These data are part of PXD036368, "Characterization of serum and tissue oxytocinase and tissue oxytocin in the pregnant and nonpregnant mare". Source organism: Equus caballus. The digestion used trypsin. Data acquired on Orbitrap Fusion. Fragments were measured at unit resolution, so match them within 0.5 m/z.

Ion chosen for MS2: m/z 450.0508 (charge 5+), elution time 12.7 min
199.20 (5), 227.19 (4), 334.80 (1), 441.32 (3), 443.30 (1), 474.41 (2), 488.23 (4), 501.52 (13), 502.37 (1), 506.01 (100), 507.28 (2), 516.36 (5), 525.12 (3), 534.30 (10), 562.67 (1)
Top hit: IIAGDKEVVVAQNDKHTGPVR (about even, 60%)
Ions assigned: y14-H2O+++ (501.52) | a2 (199.20) | b2 (227.19) | y12+++ (441.32)